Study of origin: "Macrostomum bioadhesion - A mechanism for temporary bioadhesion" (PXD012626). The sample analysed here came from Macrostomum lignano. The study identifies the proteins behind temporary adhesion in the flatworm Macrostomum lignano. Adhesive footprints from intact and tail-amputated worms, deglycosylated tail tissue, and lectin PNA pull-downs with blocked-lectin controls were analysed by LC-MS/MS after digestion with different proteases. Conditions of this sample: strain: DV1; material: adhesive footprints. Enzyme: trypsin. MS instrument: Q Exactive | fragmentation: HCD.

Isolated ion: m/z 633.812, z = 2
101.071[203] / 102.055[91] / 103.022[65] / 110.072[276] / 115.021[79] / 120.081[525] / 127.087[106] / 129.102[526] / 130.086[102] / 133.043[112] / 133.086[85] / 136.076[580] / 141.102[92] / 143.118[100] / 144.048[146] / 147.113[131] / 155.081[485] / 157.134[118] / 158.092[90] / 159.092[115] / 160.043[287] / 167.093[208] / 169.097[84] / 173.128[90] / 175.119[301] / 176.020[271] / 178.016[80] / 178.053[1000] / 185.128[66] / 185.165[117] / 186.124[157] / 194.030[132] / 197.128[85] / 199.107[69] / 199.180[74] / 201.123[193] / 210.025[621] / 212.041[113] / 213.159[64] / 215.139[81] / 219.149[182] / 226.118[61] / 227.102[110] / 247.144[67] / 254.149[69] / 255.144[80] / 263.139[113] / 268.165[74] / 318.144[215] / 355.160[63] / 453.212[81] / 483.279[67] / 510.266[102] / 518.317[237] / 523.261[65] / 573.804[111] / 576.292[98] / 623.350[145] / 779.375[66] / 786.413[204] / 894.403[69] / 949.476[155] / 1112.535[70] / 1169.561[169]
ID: PGYYYIATYR
Assignment confidence: 99%
Competing matches: none found
Modified residues: none; Formula: C62H83N13O16; Calculated mass: 1265.6081 Da; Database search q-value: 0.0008; Measured neutral mass: 1265.609 Da
Peak annotations: a2 (127.087); Y immonium (136.076); b2 (155.081); y1-NH3 (158.092); y1 (175.119); b3 (318.144); y4 (510.266); y5 (623.350); y6 (786.413); y7 (949.476); y8 (1112.535); y9 (1169.561)